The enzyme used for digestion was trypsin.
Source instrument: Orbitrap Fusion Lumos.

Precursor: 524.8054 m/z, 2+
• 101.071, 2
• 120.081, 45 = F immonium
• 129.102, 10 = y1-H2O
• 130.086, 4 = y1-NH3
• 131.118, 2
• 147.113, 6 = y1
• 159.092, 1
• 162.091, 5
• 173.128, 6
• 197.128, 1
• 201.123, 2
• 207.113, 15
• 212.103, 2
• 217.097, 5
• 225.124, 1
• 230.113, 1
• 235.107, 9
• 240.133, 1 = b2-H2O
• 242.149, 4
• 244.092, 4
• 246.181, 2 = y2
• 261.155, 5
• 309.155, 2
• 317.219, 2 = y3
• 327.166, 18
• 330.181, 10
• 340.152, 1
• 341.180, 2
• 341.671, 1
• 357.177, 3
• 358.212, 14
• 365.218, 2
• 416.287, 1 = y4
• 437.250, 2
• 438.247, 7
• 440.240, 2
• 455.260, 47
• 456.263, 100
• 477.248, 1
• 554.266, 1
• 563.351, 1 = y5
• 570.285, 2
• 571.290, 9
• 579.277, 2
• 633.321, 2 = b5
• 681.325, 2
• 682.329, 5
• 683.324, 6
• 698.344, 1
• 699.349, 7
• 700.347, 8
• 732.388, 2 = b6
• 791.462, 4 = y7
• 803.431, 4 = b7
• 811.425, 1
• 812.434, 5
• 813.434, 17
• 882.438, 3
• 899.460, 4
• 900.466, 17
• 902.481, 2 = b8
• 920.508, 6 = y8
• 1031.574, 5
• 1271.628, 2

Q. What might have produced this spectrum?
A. KEDIFVAVK
Estimated probability: 99%
Other contenders: -

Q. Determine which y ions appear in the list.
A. y1, y2, y3, y4, y5, y7 and y8.

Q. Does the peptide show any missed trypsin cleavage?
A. The chain stayed uncut after K1, which makes 1.